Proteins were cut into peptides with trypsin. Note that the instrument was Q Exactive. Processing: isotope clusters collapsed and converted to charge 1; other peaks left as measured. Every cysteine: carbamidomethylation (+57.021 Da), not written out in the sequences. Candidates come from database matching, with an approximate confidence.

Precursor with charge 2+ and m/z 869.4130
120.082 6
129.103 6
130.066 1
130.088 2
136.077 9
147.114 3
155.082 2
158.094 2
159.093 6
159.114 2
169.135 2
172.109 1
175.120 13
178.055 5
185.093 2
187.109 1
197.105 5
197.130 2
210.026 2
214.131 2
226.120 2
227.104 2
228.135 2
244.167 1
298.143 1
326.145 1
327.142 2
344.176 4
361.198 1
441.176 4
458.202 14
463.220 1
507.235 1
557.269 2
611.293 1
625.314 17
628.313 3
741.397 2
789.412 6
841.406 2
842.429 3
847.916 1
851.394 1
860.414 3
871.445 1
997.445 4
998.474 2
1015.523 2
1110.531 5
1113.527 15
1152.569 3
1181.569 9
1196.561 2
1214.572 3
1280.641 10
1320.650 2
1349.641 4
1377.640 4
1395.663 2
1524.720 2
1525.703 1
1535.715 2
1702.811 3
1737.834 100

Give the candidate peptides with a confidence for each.
GREDVALEQDTYWR (confidence 99%)

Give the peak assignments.
1737.834 parent, 625.314 y4, 1113.527 b10, 458.202 b4, 175.120 y1, 1280.641 y10, 136.077 Y immonium, 1181.569 y9, 159.093 W immonium, 1110.531 y8, 197.105 b2-NH3, 1377.640 b12, 997.445 y7, 1349.641 a12, 344.176 y2-NH3, 441.176 b4-NH3, 860.414 parent-H2O++, 628.313 b6, 1214.572 b11, 741.397 b7, 557.269 b5, 1196.561 b11-H2O, 1395.663 y11, 1524.720 y12, 214.131 b2, 158.094 y1-NH3, 361.198 y2, 326.145 b3-NH3, 507.235 y3-NH3

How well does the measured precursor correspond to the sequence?
By calculation the m/z is 869.4132, which means an error of -0.2 ppm.

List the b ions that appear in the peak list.
b2, b4, b5, b6, b7, b10, b11 and b12.

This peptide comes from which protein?
Microtubule-associated protein 1A (MAP1A, P78559), residues 1685 to 1698.